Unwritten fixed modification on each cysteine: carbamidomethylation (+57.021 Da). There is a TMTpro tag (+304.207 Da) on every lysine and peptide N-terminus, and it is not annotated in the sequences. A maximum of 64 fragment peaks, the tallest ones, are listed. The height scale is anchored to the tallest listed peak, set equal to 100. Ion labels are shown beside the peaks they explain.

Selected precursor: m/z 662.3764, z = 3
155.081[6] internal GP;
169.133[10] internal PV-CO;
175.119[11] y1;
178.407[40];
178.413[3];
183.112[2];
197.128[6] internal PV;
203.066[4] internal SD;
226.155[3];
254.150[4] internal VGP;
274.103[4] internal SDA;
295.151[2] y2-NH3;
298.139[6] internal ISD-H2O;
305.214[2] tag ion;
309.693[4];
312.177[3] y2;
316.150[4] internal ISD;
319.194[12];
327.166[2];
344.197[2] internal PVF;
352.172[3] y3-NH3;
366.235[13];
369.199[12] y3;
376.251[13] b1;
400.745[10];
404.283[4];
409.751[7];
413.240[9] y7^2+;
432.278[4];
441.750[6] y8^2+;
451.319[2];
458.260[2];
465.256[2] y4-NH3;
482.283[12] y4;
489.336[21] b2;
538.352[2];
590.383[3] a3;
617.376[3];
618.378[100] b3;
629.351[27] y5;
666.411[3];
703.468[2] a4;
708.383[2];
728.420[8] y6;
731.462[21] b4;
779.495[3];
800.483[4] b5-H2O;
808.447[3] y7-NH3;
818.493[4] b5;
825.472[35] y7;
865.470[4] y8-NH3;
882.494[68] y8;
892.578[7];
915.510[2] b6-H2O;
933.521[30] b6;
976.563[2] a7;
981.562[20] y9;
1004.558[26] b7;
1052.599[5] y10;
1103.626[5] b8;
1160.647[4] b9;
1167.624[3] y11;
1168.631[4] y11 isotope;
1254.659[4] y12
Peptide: ALEISDAVGPVFLGHR
ID confidence: very high
Monoisotopic mass: 1984.1067 Da
Precursor error: +0.4 ppm
Bonds covered: 15 of 15
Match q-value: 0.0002
Source protein: Dynamin-binding protein (DNMBP, Q6XZF7)
Protein's organism: Homo sapiens
Observed mass: 1984.107 Da
Cleavage: one end was not made by the enzyme

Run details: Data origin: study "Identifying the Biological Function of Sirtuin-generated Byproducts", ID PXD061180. The sample was sourced from Homo sapiens. Sample details: strain: HCT116; material: cell lysate; extract: soluble fraction after 48-58 °C heat gradient; multiplexed treatments: water control, O-acetyl-ADP-ribose, ADP-ribose, nicotinamide, NAD, AMP (1 mM each). Proteins were subjected to digestion with trypsin. How were the spectra acquired? On Orbitrap Fusion Lumos, using HCD.